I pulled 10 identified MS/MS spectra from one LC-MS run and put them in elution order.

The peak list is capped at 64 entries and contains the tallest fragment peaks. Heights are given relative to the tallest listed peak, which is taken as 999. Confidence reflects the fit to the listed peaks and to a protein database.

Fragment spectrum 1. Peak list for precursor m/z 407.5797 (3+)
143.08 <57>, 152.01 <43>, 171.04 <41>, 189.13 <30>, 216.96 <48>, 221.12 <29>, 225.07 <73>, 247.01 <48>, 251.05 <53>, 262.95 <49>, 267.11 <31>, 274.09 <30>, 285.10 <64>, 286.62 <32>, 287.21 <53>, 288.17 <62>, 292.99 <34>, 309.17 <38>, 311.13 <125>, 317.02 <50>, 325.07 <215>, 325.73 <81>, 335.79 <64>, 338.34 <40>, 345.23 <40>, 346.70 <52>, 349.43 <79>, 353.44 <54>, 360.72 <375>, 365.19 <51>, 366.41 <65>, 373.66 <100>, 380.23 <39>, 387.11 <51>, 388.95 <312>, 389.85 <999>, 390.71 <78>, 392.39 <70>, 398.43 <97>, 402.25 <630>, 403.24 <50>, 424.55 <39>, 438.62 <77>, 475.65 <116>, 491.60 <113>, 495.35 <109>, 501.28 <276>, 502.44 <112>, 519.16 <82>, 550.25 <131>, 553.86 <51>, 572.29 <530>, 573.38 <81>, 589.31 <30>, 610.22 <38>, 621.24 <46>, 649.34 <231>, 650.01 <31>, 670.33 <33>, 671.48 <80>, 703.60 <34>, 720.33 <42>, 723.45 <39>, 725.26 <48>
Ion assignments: 288.17 is y2, 402.25 is y3, 501.28 is y4, 572.29 is y5, 671.48 is y6, 365.19 is b3, 550.25 is b6, 649.34 is b7, 325.07 is b7²⁺, 720.33 is b8, 360.72 is b8²⁺, 403.24 is y3 M+1, 502.44 is y4 M+1, 573.38 is y5 M+1
First choice: KVHGGAVAVNLR
Chance of being right: 99%
Competing matches: none close
Theoretical neutral mass: 1219.7149 Da; Explained intensity: 42%; Bonds covered: 6 of 11; Stretches of unproven order: K1-H3, G4-A6, L11-R12

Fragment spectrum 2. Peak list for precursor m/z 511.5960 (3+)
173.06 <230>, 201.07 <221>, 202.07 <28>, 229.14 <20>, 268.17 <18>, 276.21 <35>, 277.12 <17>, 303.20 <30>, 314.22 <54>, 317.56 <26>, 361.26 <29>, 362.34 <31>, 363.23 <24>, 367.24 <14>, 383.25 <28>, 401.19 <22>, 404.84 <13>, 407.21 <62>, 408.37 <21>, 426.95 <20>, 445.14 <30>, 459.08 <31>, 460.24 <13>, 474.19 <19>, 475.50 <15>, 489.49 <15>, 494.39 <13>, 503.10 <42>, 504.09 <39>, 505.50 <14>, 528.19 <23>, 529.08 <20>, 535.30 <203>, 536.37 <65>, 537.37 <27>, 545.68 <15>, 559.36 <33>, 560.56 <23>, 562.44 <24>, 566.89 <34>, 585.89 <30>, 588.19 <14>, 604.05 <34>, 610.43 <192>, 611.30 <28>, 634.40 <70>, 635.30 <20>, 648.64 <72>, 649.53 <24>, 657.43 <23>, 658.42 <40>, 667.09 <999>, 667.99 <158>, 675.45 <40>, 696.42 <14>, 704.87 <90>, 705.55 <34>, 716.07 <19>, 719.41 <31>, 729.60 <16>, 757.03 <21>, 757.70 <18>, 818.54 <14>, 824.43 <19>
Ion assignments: 566.89 is y10²⁺, 610.43 is y11²⁺, 667.09 is y12²⁺, 201.07 is b2, 314.22 is b3, 401.19 is b4, 383.25 is b4-H2O, 173.06 is a2
First choice: TVLSYDDAGHLVSR
Chance of being right: 99%
Competing matches: none close
Theoretical neutral mass: 1531.7631 Da; Explained intensity: 49%; Bonds covered: 3 of 13; Source protein: Protein RhsD (H641_09733, U1ETF4); Protein's organism: Cutibacterium granulosum; Stretches of unproven order: T1-V2, Y5-R14

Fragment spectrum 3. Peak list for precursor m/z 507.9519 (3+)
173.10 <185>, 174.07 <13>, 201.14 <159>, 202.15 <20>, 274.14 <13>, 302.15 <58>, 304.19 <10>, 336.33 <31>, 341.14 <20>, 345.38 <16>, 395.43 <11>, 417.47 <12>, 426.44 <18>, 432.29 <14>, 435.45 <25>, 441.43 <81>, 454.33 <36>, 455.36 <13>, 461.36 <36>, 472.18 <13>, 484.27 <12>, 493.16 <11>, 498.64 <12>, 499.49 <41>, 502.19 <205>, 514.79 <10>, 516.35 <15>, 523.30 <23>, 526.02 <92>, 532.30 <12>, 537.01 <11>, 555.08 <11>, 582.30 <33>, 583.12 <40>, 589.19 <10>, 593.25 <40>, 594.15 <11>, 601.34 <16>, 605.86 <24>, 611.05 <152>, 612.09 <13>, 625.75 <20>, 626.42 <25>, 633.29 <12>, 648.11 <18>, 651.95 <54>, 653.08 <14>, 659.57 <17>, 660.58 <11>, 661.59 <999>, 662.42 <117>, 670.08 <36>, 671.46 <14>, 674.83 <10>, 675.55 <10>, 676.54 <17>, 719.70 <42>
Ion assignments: 336.33 is y7²⁺, 461.36 is y9²⁺, 526.02 is y10²⁺, 582.30 is y11²⁺, 611.05 is y12²⁺, 661.59 is y13²⁺, 441.43 is y13³⁺, 201.14 is b2, 302.15 is b3, 454.33 is b5-H2O, 173.10 is a2 or y3²⁺, 502.19 is precursor-H2O³⁺, 455.36 is b5-H2O M+1
First choice: SITGIEIHPGATIGR
Chance of being right: 99%
Competing matches: none close
Theoretical neutral mass: 1520.8311 Da; Explained intensity: 69%; Bonds covered: 6 of 14; Source protein: Serine acetyltransferase (H641_06238, U1GHF4); Protein's organism: Cutibacterium granulosum; Stretches of unproven order: S1-I2, I7-H8, P9-R15

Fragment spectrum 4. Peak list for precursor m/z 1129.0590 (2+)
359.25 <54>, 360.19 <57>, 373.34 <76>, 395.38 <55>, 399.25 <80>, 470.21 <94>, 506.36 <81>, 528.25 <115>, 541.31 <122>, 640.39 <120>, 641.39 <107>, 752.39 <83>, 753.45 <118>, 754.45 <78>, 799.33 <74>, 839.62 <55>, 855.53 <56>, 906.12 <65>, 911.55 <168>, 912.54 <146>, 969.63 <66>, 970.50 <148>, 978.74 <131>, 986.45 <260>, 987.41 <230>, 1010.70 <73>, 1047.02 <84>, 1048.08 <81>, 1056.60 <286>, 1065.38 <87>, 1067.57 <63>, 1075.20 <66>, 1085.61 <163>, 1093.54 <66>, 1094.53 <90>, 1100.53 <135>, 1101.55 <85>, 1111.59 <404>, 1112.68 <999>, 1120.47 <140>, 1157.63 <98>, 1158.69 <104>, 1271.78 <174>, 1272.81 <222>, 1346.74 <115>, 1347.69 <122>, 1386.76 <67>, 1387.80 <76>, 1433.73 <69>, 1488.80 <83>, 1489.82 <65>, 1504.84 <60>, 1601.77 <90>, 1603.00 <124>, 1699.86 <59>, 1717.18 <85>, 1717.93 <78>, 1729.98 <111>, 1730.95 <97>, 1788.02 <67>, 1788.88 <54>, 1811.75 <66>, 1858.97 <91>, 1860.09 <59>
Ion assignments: 399.25 is y3, 470.21 is y4, 541.31 is y5, 640.39 is y6, 753.45 is y7, 911.55 is y9, 1010.70 is y10, 1157.63 is y11, 1271.78 is y12, 1386.76 is y13, 1601.77 is y15, 1729.98 is y16, 528.25 is b4, 986.45 is b8, 1100.53 is b9, 1346.74 is b11, 1433.73 is b12, 1504.84 is b13, 1788.02 is b16, 1858.97 is b17, 395.38 is b3-H2O, 752.39 is b6-H2O, 969.63 is b8-NH3, 1699.86 is b15-NH3, 1101.55 is b9 M+1, 1730.95 is y16 M+1, 1788.88 is b16 M+1, 1860.09 is b17 M+1
First choice: FHQDKNTDNFVSALVAAHDK
Chance of being right: 99%
Competing matches: none close
Theoretical neutral mass: 2256.0923 Da; Explained intensity: 36%; Bonds covered: 13 of 19; Source protein: Probable sugar-binding periplasmic protein (H641_05700, U1EXT0); Protein's organism: Cutibacterium granulosum; Stretches of unproven order: F1-D4, N6-T7, H18-K20

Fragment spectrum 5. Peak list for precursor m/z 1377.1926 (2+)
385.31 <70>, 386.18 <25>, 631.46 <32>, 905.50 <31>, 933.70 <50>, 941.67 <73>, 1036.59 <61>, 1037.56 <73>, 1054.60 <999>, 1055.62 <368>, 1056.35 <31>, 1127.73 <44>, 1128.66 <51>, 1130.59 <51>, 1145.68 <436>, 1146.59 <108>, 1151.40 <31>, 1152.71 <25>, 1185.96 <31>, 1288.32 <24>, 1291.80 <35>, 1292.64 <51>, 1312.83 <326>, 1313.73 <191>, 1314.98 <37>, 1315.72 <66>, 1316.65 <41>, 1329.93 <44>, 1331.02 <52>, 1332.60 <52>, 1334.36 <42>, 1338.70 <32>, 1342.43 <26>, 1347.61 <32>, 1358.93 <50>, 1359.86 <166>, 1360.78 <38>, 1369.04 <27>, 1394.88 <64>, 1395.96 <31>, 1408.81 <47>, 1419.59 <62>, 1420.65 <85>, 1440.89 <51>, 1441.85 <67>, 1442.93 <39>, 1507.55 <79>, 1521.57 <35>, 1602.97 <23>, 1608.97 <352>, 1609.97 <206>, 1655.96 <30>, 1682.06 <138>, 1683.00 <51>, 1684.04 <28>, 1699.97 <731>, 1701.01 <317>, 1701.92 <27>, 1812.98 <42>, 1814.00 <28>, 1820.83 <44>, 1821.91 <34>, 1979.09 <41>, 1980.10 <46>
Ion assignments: 631.46 is y6, 941.67 is y10, 1054.60 is y11, 1394.88 is y14, 1608.97 is y16, 1979.09 is y20, 385.31 is b3, 933.70 is b9, 1145.68 is b11, 1359.86 is b13, 1699.97 is b16, 1812.98 is b17, 1036.59 is y11-H2O, 1037.56 is y11-NH3, 1152.71 is y12-NH3, 1127.73 is b11-H2O, 1128.66 is b11-NH3, 1682.06 is b16-H2O, 386.18 is b3 M+1, 1055.62 is y11 M+1, 1146.59 is b11 M+1, 1360.78 is b13 M+1, 1395.96 is y14 M+1, 1609.97 is y16 M+1, 1701.01 is b16 M+1, 1814.00 is b17 M+1, 1980.10 is y20 M+1
First choice: RLDGPHVSAPDTLPQDLPVGGPGC[+57.0215]AAR
Chance of being right: 90%
Competing matches: none close
Theoretical neutral mass: 2752.3715 Da; Explained intensity: 70%; Bonds covered: 8 of 26; Stretches of unproven order: R1-D3, G4-V7, S8-A9, P10-D11, T12-L13, P14-D16, P18-G21, P22-R27

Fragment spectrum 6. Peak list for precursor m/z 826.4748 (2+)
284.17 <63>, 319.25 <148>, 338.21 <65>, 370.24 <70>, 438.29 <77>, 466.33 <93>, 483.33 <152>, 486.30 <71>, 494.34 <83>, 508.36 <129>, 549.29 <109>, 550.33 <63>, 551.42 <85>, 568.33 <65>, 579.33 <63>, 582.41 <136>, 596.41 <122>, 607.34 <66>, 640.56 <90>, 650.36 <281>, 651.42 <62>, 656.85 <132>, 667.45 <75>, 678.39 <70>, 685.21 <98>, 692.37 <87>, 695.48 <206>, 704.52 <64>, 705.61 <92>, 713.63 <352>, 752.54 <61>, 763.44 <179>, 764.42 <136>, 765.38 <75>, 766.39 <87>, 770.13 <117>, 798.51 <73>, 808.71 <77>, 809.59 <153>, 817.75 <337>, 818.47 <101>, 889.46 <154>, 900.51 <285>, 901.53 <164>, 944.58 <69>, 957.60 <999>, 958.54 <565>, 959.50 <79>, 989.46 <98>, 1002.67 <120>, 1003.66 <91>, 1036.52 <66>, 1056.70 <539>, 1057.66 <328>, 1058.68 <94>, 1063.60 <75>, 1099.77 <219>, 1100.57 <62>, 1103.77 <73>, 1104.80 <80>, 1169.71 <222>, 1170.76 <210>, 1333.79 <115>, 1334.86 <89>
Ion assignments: 319.25 is y3, 549.29 is y5, 650.36 is y6, 763.44 is y7, 900.51 is y8, 957.60 is y9, 1056.70 is y10, 1169.71 is y11, 713.63 is y14²⁺, 770.13 is y15²⁺, 284.17 is b3, 483.33 is b5, 596.41 is b6, 695.48 is b7, 752.54 is b8, 889.46 is b9, 1002.67 is b10, 1103.77 is b11, 1333.79 is b13, 640.56 is y12-H2O²⁺, 704.52 is y14-H2O²⁺, 338.21 is b4-NH3, 466.33 is b5-NH3, 579.33 is b6-NH3, 678.39 is b7-NH3, 568.33 is a6, 667.45 is a7, 817.75 is precursor-H2O²⁺, 651.42 is y6 M+1, 901.53 is y8 M+1, 958.54 is y9 M+1, 1003.66 is b10 M+1, 1057.66 is y10 M+1, 1334.86 is b13 M+1
First choice: LLGAQLVGHLTTETAK
Chance of being right: 99%
Competing matches: none close
Theoretical neutral mass: 1650.9305 Da; Explained intensity: 69%; Bonds covered: 11 of 15; Source protein: CoA-disulfide reductase (L860_12635, A0A9X5LRM2); Protein's organism: Cutibacterium granulosum; Stretches of unproven order: A4-Q5, T12-E13, T14-K16

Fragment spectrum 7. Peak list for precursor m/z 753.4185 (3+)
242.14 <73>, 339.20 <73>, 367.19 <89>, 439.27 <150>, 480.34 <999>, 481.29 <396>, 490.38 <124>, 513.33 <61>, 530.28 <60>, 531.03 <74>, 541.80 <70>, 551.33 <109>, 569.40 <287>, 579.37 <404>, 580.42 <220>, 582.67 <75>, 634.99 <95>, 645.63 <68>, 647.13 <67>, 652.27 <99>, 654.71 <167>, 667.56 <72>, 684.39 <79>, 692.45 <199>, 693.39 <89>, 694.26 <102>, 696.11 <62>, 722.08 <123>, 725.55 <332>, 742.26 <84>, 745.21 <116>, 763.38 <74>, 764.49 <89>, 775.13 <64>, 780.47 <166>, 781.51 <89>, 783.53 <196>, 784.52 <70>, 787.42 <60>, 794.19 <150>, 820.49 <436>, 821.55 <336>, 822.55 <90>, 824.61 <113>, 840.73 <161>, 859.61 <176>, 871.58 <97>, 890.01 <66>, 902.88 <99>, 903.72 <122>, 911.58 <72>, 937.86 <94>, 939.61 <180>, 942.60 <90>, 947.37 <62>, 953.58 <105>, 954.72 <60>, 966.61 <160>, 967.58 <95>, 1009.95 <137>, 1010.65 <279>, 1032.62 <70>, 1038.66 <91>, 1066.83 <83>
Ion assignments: 480.34 is y4, 579.37 is y5, 692.45 is y6, 820.49 is y8, 647.13 is y14²⁺, 367.19 is b4, 551.33 is b6, 780.47 is b9, 966.61 is b10, 634.99 is b14²⁺, 840.73 is b19²⁺, 890.01 is b20²⁺, 775.13 is b18-H2O²⁺, 481.29 is y4 M+1, 693.39 is y6 M+1, 781.51 is b9 M+1, 967.58 is b10 M+1
First choice: VPGLALTGAWASGSGIGALVPHAR
Chance of being right: 90%
Competing matches: none close
Theoretical neutral mass: 2257.2331 Da; Explained intensity: 40%; Bonds covered: 9 of 23; Stretches of unproven order: V1-L4, A5-L6, T7-A9, A11-S14, G15-I16, G17-A18, P21-R24

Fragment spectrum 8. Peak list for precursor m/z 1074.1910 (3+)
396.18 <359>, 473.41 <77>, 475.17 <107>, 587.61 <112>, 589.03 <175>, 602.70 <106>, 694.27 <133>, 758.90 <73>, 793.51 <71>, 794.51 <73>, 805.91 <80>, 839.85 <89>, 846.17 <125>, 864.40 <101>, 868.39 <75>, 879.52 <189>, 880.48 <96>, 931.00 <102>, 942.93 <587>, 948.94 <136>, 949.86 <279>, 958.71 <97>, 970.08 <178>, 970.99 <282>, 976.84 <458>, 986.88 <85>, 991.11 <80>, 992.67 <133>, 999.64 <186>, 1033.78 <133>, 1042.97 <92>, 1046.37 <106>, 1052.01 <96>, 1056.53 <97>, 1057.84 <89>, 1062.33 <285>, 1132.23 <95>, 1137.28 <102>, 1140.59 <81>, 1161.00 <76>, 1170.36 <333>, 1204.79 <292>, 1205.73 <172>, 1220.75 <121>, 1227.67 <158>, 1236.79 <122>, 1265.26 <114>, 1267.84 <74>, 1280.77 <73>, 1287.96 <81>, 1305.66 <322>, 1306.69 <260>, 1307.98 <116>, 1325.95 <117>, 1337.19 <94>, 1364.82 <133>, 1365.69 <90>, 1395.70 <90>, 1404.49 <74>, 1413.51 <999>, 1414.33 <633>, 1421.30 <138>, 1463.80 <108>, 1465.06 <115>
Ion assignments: 473.41 is y5, 879.52 is y8, 1204.79 is y11, 1305.66 is y12, 948.94 is y17²⁺, 999.64 is y18²⁺, 1056.53 is y19²⁺, 1170.36 is y21²⁺, 1220.75 is y22²⁺, 1307.98 is y24²⁺, 1364.82 is y26²⁺, 1413.51 is y27²⁺, 942.93 is y27³⁺, 1463.80 is y28²⁺, 396.18 is b3, 694.27 is b7, 958.71 is b18²⁺, 1057.84 is b20²⁺, 1161.00 is y21-H2O²⁺, 475.17 is b4-H2O, 864.40 is b9-H2O, 880.48 is y8 M+1, 1205.73 is y11 M+1, 1306.69 is y12 M+1
First choice: FFTPGGSSTPMLTPEHLDTPLDYENLAAAK
Chance of being right: 99%
Competing matches: none close
Theoretical neutral mass: 3219.5434 Da; Explained intensity: 48%; Bonds covered: 15 of 29; Source protein: NADH-quinone oxidoreductase subunit F (H641_05903, U1FA80); Protein's organism: Cutibacterium granulosum; Stretches of unproven order: P10-M11, P14-D18, L21-D22, Y23-N25, L26-K30

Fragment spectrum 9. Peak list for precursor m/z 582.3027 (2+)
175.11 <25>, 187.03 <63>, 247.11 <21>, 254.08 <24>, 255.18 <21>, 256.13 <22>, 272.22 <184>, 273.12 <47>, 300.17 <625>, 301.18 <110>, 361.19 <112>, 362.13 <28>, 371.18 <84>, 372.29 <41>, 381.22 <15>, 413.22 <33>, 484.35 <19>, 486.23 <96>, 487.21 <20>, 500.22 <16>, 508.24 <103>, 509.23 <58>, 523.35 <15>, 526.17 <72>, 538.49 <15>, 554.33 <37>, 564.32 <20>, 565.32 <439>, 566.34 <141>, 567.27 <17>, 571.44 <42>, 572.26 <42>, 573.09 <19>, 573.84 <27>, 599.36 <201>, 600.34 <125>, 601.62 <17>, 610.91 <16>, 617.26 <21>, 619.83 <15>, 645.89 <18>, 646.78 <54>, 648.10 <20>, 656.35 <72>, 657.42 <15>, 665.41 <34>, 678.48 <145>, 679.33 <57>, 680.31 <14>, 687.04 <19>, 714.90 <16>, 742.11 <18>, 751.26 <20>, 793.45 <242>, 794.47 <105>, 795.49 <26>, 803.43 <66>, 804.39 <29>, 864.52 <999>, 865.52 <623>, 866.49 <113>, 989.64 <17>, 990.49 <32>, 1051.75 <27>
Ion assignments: 175.11 is y1, 361.19 is y2, 508.24 is y3, 565.32 is y4, 678.48 is y5, 793.45 is y6, 864.52 is y7, 300.17 is b2, 371.18 is b3, 486.23 is b4, 599.36 is b5, 656.35 is b6, 803.43 is b7, 272.22 is a2, 362.13 is y2 M+1, 487.21 is b4 M+1, 566.34 is y4 M+1, 657.42 is b6 M+1, 679.33 is y5 M+1, 794.47 is y6 M+1, 804.39 is b7 M+1, 865.52 is y7 M+1
First choice: LWADLGFWR
Chance of being right: 99%
Competing matches: none close
Theoretical neutral mass: 1162.5924 Da; Explained intensity: 76%; Bonds covered: 7 of 8; Stretches of unproven order: L1-W2

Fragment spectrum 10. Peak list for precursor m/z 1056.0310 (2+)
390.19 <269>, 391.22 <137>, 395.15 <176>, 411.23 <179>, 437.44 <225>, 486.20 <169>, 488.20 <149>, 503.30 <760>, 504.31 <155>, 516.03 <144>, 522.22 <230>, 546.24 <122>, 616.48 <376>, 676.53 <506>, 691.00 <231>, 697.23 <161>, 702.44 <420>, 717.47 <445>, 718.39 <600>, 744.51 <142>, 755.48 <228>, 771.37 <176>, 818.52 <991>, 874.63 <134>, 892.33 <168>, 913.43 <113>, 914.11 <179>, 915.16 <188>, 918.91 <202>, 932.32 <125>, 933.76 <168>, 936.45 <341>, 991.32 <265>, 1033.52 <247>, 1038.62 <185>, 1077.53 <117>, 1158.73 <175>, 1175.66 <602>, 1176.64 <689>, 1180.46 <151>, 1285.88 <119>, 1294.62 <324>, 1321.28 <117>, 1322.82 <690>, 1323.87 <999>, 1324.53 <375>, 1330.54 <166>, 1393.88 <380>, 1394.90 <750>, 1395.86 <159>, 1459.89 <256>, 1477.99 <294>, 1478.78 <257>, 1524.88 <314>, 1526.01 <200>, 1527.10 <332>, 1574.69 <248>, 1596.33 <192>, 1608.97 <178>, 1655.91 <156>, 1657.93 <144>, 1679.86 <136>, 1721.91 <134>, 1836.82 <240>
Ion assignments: 390.19 is y3, 503.30 is y4, 616.48 is y5, 717.47 is y6, 818.52 is y7, 1175.66 is y10, 1322.82 is y11, 1393.88 is y12, 1524.88 is y13, 1655.91 is y14, 718.39 is b7, 936.45 is b9, 1180.46 is b11, 1721.91 is b16, 1158.73 is y10-NH3, 771.37 is b8-H2O, 1033.52 is b10-H2O, 504.31 is y4 M+1, 1526.01 is y13 M+1
First choice: LGADVMMAFDELTTLLNTR
Chance of being right: 99%
Competing matches: none close
Theoretical neutral mass: 2110.0439 Da; Explained intensity: 39%; Bonds covered: 11 of 18; Source protein: Queuine tRNA-ribosyltransferase (tgt, A0A9X5LTS5); Protein's organism: Cutibacterium granulosum; Stretches of unproven order: L1-V5, D10-E11, N17-R19

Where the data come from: The sample was obtained from Cutibacterium granulosum DSM 20700. Digestion: trypsin. Instrument: Orbitrap Fusion Lumos, CID. The fragment scans are low resolution (about ±0.5 m/z).